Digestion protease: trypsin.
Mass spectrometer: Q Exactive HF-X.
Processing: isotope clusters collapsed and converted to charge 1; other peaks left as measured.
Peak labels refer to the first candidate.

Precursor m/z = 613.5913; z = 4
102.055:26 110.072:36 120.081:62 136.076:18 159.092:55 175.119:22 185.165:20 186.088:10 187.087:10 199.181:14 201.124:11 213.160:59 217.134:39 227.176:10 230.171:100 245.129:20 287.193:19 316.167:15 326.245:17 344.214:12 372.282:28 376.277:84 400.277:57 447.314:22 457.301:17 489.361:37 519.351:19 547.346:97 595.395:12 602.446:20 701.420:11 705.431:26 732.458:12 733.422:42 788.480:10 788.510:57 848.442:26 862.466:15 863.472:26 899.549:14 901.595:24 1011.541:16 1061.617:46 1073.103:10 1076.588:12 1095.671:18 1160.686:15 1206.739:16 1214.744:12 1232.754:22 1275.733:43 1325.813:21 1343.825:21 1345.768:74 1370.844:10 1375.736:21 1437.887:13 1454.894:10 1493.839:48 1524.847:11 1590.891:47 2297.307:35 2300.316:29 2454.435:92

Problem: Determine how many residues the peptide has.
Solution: The peptide has 17 residues.

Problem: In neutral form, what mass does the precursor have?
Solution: (m/z − 1.00728) × 4 = 2450.336 Da.

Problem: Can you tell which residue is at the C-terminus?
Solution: Residue: arginine (R).

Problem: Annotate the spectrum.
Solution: 175.119 y1, 732.458 y4, 1061.617 y7, 1160.686 y8, 1345.768 y10, 287.193 b1, 400.277 b2, 547.346 b3, 733.422 b4, 862.466 b5, 372.282 a2, 519.351 a3, 705.431 a4, 316.167 internal PFA, 102.055 imm(E), 120.081 imm(F), 159.092 imm(W), 230.171 tag ion

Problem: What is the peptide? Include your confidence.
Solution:
#1 (tmt)-GIFWEPFANVTVEEAK(tmt)R | 99%